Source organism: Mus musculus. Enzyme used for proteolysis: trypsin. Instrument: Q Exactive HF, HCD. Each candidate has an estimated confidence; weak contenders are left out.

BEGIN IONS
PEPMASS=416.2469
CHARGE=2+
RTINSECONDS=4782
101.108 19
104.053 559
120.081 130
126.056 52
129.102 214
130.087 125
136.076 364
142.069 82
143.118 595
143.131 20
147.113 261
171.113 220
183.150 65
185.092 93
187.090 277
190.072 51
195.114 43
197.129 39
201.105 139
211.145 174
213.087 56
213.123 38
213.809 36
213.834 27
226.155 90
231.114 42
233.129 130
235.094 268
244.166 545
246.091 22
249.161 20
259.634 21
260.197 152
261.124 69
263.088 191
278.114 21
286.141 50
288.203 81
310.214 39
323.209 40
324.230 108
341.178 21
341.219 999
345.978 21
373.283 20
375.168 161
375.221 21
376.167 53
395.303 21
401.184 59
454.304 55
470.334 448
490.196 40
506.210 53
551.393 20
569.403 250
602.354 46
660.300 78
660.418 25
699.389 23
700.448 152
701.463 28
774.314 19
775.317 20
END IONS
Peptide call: MMVPLLK [99%]
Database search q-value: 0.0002; Species: Mus musculus; Measured neutral mass: 830.479 Da; Residues whose order the peaks leave open: none
Labelled peaks:
101.108 → K immonium
104.053 → M immonium
129.102 → y1-H2O
130.087 → y1-NH3
147.113 → y1
235.094 → a2
260.197 → y2
263.088 → b2
310.214 → internal VPL
324.230 → internal PLL
373.283 → y3
470.334 → y4
569.403 → y5
700.448 → y6
Likely interfering peptide: GLDPYNMLPPK [z=3] - b2 171.113, y2 244.166, b3 286.141, y3 341.219, y4 454.304, b6 660.300, y6 699.389